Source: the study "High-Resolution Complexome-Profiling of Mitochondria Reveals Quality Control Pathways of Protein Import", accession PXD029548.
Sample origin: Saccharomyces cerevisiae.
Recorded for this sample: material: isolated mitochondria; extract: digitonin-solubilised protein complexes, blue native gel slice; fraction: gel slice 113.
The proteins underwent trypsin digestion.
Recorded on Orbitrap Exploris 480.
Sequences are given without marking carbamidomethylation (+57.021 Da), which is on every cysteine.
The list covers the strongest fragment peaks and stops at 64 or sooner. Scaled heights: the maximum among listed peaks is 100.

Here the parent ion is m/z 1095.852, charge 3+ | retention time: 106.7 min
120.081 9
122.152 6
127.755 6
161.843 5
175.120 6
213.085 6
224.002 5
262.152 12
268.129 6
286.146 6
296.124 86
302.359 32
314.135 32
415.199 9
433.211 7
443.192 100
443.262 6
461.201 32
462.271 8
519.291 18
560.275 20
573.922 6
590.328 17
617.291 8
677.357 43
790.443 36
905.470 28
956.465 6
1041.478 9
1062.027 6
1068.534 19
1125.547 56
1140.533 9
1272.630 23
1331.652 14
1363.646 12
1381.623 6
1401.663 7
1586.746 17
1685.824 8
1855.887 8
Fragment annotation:
immonium F 120.081
y1+ 175.120
b2+ 213.085
y2+ 262.152
b3-H2O+ 296.124
b3+ 314.135
a4+ 433.211
b4-H2O+ 443.192
b4+ 461.201
y4+ 462.271
y5+ 519.291
b5+ 560.275
y6+ 590.328
b6+ 617.291
y7+ 677.357
y8+ 790.443
y9+ 905.470
y10+ 1068.534
y11+ 1125.547
y12+ 1272.630
y27-CH4SO++ 1331.652
y27++ 1363.646
y13+ 1401.663
y16+ 1586.746
y17+ 1685.824
y19+ 1855.887
Best hit: [+27.9949]-SPTFVGDLTM[+15.9949]AHEGIVGGAEFGYDISAGSISR
Confidence: 85%
Competing matches: none of these [15%]
PTMs: formylation on the N-terminus and oxidation on M10 | Explained intensity: 84% | Cleavages seen: 20 of 31 | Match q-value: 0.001 | Protein: Non-selective voltage-gated ion channel 1 (POR1, P04840) | Location: 133-164 | Precursor neutral mass: 3284.534 Da